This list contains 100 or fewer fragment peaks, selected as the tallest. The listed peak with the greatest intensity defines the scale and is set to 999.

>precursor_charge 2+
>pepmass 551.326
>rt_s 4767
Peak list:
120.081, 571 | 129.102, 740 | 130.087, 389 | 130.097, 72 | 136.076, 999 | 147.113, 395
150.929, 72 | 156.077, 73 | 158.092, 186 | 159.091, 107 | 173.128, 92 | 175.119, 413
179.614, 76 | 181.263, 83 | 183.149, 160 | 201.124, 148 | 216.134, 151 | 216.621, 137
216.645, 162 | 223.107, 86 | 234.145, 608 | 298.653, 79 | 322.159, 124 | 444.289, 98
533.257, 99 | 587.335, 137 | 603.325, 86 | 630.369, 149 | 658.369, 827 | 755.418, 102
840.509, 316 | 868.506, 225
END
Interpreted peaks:
- y1, 147.113
- y2, 234.145
- b5, 587.335
- b6, 658.369
- b7, 755.418
- b8, 868.506
- y1-H2O, 129.102
- y1-NH3, 130.087
- y2-H2O, 216.134
- a8, 840.509
Matches:
1. RVIMSAPLSK (prob. 99%)
Modified residues: none; Molecular formula: C48H88N14O13S; Calculated mass: 1100.6376 Da; Explained intensity: 49%; Cleavages seen: 5 of 9; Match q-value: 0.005

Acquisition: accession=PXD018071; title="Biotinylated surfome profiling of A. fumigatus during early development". Sample origin: Aspergillus fumigatus CEA10. Surface proteins of Aspergillus fumigatus were labelled with Sulfo-NHS-LC-Biotin at several developmental stages (dormant conidia, swollen conidia, germlings, hyphae). Biotinylated samples were compared with non-biotinylated controls, and PBS and SDS extracts were analysed separately. Conditions of this sample: strain: CEA10; extract: SDS buffer extract. Cleaved with trypsin. Instrument for these spectra: Q Exactive HF.